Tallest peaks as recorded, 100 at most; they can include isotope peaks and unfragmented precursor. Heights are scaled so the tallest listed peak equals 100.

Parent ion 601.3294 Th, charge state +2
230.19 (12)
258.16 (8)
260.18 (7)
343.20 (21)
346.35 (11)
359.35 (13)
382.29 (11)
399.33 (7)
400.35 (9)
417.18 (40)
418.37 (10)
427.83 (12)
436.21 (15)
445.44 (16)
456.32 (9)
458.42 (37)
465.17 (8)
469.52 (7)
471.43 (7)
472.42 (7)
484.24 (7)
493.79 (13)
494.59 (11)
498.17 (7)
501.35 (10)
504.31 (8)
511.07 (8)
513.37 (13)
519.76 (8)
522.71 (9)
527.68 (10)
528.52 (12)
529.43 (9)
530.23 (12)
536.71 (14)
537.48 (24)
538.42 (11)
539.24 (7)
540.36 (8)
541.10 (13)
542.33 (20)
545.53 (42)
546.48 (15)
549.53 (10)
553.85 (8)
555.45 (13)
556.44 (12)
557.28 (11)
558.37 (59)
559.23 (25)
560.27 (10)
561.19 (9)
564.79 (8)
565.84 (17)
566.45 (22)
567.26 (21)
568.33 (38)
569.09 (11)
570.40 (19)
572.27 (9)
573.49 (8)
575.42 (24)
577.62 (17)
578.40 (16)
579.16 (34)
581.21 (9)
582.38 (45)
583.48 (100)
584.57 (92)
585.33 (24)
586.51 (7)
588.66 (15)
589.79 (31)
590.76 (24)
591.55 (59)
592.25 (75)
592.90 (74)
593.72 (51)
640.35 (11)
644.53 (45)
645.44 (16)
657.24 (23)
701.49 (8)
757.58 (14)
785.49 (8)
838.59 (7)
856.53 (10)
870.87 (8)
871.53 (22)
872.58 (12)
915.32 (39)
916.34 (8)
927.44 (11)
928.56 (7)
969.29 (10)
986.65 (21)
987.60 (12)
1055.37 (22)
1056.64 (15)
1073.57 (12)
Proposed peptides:
* (cam)-ASDNLVKAAQK | 0.55
Assignments: 346.35 = y(3) | 417.18 = y(4) | 545.53 = y(5) | 644.53 = y(6) | 757.58 = y(7) | 871.53 = y(8) | 986.65 = y(9) | 1073.57 = y(10) | 537.48 = y(10)^2 | 558.37 = b(5) | 657.24 = b(6) | 785.49 = b(7) | 856.53 = b(8) | 927.44 = b(9) | 258.16 = y(2)-17 | 399.33 = y(4)-18 | 640.35 = b(6)-17 | 838.59 = b(8)-18 | 592.25 = parent-18^2 | 418.37 = y(4) 13C | 546.48 = y(5) 13C | 559.23 = b(5) 13C | 645.44 = y(6) 13C | 872.58 = y(8) 13C | 928.56 = b(9) 13C | 987.60 = y(9) 13C

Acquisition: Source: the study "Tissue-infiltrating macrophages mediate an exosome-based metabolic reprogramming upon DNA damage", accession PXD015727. The biological material was derived from Mus musculus. The sample: run type: fraction series; material: bone marrow-derived macrophage conditioned medium; medium: serum-free medium; time: 24 hours culture; extract: SDS-PAGE gel slices, in-gel trypsin digest. Cleavage enzyme: trypsin. Source instrument: LTQ Orbitrap. The fragment scans are low resolution (about ±0.5 m/z).